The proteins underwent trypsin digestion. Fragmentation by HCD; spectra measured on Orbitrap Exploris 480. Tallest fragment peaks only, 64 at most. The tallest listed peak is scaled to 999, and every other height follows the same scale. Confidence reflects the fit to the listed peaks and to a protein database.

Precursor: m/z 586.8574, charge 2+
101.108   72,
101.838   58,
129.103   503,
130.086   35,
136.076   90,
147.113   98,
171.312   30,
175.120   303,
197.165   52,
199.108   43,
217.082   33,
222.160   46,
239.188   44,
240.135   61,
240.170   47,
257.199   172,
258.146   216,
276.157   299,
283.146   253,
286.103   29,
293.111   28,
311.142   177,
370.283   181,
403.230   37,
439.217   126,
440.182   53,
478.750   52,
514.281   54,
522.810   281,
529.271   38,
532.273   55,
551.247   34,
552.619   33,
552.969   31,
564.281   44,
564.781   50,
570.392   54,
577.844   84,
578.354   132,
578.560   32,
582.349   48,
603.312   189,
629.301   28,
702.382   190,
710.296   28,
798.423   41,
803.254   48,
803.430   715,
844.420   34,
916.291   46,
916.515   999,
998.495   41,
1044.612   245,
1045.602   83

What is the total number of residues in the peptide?
It contains 10 residues.

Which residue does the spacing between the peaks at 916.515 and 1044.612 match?
Delta = 128.097; match: lysine (K) (residue mass 128.095).

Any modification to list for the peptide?
No, none.

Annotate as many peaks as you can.
175.120 = y1, 403.230 = y3, 532.273 = y4, 603.312 = y5, 702.382 = y6, 803.430 = y7, 916.515 = y8, 1044.612 = y9, 522.810 = y9^2, 257.199 = b2, 370.283 = b3, 239.188 = b2-H2O, 240.170 = b2-NH3, 101.108 = a1

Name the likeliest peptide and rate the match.
  KKITVAELDR, high